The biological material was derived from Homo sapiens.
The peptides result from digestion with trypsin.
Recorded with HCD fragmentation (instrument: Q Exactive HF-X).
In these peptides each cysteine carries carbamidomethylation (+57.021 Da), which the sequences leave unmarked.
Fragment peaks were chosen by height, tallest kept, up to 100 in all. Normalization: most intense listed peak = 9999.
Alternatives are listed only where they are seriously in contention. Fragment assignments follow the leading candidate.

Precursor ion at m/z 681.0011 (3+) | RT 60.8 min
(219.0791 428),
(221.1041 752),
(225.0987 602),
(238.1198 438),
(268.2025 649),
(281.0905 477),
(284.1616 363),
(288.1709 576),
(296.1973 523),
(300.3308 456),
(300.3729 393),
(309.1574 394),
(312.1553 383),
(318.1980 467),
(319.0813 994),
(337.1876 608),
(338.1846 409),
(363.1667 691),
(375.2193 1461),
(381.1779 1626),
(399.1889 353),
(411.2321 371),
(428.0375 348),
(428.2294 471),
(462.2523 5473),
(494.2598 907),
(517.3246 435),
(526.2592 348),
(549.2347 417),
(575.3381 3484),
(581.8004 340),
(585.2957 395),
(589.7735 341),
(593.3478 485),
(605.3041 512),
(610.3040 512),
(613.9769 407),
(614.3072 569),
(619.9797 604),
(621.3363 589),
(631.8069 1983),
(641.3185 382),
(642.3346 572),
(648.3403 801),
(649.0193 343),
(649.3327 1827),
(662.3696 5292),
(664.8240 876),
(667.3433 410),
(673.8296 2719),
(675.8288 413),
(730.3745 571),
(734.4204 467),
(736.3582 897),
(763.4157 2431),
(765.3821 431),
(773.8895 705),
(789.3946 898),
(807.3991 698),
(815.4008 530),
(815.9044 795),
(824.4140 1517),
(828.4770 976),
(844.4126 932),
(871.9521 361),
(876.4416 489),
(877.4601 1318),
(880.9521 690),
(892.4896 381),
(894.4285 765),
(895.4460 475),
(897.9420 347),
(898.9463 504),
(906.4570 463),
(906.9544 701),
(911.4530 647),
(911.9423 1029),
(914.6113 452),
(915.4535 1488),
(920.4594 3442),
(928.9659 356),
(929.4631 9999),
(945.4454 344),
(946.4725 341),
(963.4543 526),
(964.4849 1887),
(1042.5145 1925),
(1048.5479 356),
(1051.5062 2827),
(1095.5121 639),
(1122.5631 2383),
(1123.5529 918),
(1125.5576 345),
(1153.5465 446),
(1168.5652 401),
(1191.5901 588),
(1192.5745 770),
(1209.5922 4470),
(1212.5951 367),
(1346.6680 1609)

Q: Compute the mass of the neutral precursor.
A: Computed: 2039.981 Da. Method: (m/z − 1.00728) × 3.

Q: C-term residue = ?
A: R = arginine.

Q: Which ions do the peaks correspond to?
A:
225.0987: HS internal
281.0905: b2
288.1709: y5++
296.1973: b3-H3PO4
318.1980: y2
338.1846: SLH internal
375.2193: y3
411.2321: b8-H3PO4++
462.2523: y4
526.2592: y10++
575.3381: y5
605.3041: y12++
641.3185: b13-H3PO4++
648.3403: p-H3PO4+++
662.3696: y6
664.8240: y13-H2O++
673.8296: y13++
730.3745: y14++
734.4204: b7-H3PO4
763.4157: y7
765.3821: y15-NH3++
773.8895: y15++
815.4008: y16-H2O++
815.9044: y16-NH3++
824.4140: y16++
871.9521: y17-H2O++
877.4601: y8
880.9521: y17++
892.4896: b9-H3PO4
915.4535: y18-H3PO4++
946.4725: y9-H2O
964.4849: y9
1122.5631: y11
1191.5901: y12-H2O
1192.5745: y12-NH3
1209.5922: y12
1346.6680: y13

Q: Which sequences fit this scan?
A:
  IS(ph)LTSLHSASSNTSLSGHR(+6) (confident)

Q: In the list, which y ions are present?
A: y2, y3, y4, y5, y6, y7, y8, y9, y10, y11, y12, y13, y14, y15, y16 and y17.

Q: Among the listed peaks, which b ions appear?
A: b2.